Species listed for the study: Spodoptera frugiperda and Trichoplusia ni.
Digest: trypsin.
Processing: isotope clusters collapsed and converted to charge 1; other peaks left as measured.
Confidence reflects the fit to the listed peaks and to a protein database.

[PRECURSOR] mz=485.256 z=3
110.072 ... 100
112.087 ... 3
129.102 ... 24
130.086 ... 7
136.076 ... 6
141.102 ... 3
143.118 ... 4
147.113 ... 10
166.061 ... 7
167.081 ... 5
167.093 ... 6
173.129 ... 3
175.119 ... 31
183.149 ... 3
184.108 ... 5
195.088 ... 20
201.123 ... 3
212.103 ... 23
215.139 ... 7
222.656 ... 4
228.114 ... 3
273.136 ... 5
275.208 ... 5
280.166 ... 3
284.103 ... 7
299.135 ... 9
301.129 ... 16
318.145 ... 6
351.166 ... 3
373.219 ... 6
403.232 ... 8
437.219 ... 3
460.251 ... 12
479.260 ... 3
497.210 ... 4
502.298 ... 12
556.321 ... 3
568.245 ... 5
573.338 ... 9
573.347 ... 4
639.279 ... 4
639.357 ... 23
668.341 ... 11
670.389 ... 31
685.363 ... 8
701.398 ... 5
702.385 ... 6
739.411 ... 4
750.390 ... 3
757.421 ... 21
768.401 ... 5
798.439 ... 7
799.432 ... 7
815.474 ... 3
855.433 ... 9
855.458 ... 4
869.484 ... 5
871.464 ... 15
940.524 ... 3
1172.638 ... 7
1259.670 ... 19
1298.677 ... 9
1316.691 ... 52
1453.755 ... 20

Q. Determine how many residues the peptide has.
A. It contains 14 residues.

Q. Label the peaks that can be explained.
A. 175.119 = y(1); 222.656 = y(3)++; 573.347 = y(4); 702.385 = y(5); 815.474 = y(6); 1172.638 = y(11); 1259.670 = y(12); 1316.691 = y(13); 195.088 = b(2); 497.210 = b(6); 568.245 = b(7); 639.279 = b(8); 556.321 = y(4)-NH3; 685.363 = y(5)-NH3; 798.439 = y(6)-NH3; 869.484 = y(7)-NH3; 940.524 = y(8)-NH3; 1298.677 = y(13)-H2O; 167.093 = a(2); 1453.755 = prec; 110.072 = imm H; 112.087 = imm R-NH3

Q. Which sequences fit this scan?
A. HGSGSAAAIEELRR
Conf.: firm
Competing matches: none found